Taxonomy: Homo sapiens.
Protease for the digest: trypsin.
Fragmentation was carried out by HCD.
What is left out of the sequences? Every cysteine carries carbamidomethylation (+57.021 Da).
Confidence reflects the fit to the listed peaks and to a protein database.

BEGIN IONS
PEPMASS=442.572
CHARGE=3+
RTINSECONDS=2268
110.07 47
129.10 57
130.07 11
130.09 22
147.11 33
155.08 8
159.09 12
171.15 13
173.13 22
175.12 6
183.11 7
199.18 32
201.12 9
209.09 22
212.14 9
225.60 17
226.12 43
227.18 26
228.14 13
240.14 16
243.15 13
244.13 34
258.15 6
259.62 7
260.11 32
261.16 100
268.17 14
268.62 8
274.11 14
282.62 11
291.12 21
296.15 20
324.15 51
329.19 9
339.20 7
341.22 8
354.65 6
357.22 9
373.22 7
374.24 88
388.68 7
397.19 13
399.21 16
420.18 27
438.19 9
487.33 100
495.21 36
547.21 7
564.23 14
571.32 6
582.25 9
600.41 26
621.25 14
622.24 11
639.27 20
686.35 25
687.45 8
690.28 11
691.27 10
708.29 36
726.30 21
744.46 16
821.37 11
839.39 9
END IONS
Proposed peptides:
- HWNGSGSLLLNK (firm, 99%)
Chemical formula: C59H92N18O17
Explained intensity: 74%
Backbone bonds with an ion: 10 of 11
Organism: Homo sapiens
Precursor neutral mass: 1324.694 Da
Annotation:
261.16,y2
487.33,y4
374.24,y3
129.10,y1-H2O
324.15,b2
110.07,immonium H
495.21,b4
708.29,b7-H2O
244.13,y2-NH3
147.11,y1
199.18,LL-CO internal
420.18,b3-H2O
227.18,LL internal
600.41,y5
173.13,SL-CO internal
130.09,y1-NH3
726.30,b7
296.15,a2
639.27,b6
240.14,GSL-H2O internal
744.46,y7
564.23,b5-H2O
621.25,b6-H2O
228.14,LN internal
243.15,y2-H2O
159.09,immonium W
622.24,b6-NH3
821.37,b8-H2O
282.62,b5-H2O++
357.22,y3-NH3
839.39,b8
201.12,SL internal
438.19,b3
582.25,b5
341.22,LLN internal
183.11,SL-H2O internal
258.15,GSL internal
354.65,b7-H2O++